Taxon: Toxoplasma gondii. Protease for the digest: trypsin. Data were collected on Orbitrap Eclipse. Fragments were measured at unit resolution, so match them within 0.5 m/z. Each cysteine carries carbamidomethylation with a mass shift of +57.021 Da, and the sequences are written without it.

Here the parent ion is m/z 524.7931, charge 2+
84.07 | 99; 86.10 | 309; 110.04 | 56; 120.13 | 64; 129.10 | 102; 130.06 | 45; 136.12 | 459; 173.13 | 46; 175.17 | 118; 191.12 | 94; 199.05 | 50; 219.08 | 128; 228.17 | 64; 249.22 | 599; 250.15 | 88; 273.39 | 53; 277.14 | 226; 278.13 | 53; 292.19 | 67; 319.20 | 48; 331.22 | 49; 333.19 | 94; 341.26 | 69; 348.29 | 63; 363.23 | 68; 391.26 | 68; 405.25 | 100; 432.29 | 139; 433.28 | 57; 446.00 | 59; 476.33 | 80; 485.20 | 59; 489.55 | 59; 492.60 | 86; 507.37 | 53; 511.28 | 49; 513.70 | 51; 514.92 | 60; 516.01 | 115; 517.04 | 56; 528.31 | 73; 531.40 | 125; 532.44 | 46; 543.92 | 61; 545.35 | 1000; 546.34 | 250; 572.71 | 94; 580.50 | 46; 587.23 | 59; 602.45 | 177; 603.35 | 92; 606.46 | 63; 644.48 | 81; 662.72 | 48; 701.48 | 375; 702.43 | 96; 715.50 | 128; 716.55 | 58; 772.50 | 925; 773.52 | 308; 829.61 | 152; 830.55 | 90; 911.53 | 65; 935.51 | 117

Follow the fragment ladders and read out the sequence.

For the precursor at m/z 524.7931 in charge state 2+, the neutral mass is 1047.572 Da.

Stepping through the y ions from the C-terminus, beginning from water plus a proton (19.018):
y1 175.17: +156.15 = R
y? 545.35: +370.18 = a gap that this step does not resolve
y? 644.48: +99.13 = V
y? 701.48: +57.00 = G
y? 772.50: +71.02 = A
y? 935.51: +163.01 = Y
Final y -> MH+: 113.07 = L/I

Series: b; read from: N-terminus; start: a proton (1.007):
b2 277.14: +276.13 = a gap (could be E + F, or E + M(+15.99), or L/I + Y, in either order)
b3 348.29: +71.15 = A
b4 405.25: +56.96 = G

Partial sequence: LYAGV[gap 370.18]R. Leu and Ile weigh the same, so both are written L.

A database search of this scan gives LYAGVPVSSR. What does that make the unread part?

370.18: PVSS, 370.185 by calculation
Its calculated mass is 1047.571 Da, and the precursor gives 1047.572.

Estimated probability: 99%
Identified fragments: 136.12 Imm-Y, 175.17 y1+, 249.22 a2+, 273.39 y5++, 277.14 b2+, 348.29 b3+, 405.25 b4+, 476.33 a5+, 516.01 parent-H2O++, 528.31 y5-NH3+, 545.35 y5+, 546.34 y5+ 13C, 644.48 y6+, 701.48 y7+, 702.43 y7+ 13C, 772.50 y8+, 773.52 y8+ 13C, 935.51 y9+